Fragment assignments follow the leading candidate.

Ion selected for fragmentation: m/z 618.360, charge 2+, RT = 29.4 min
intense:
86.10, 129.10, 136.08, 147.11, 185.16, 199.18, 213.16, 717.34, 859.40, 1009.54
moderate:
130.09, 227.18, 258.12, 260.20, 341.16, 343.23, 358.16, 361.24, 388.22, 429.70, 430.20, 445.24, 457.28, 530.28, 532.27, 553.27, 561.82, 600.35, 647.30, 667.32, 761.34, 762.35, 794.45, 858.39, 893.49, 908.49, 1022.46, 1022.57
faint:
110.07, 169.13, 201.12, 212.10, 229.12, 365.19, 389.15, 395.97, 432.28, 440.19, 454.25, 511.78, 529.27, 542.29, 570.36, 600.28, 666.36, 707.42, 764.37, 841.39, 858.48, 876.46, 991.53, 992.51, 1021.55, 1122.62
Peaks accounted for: 86.10 imm. L/I | 110.07 imm. H | 129.10 y1-H2O | 130.09 y1-NH3 | 147.11 y1 | 199.18 a2 | 227.18 b2 | 343.23 y3 | 365.19 int(HLN) | 440.19 int(TNSH) | 457.28 y4 | 561.82 y10++ | 570.36 y5 | 666.36 b6 | 707.42 y6 | 794.45 y7 | 876.46 b8-NH3 | 893.49 b8 | 991.53 y9-H2O | 992.51 y9-NH3 | 1009.54 y9 | 1122.62 y10
Plausible peptides: {"ILTNSHLNPVK": "99%"}
Calculated mass: 1234.7034 Da
Matched intensity: 38%
Backbone bonds with an ion: 8 of 10
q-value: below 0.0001
Precursor neutral mass: 1234.705 Da
Order not shown by the fragments: T3-N4, P9-V10
Probable second peptide in the scan: VLYPNDSGPSGK (2+, m/z 617.31): 213.16 b2 | 388.22 y4 | 445.24 y5 | 532.27 y6 | 647.30 y7 | 761.34 y8 | 858.39 y9

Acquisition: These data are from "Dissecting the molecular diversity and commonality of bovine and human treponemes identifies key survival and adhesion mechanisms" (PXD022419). Recorded for this sample: organism: Treponema phagedenis; material: cell pellet. The protease here was trypsin. Measured on Q Exactive.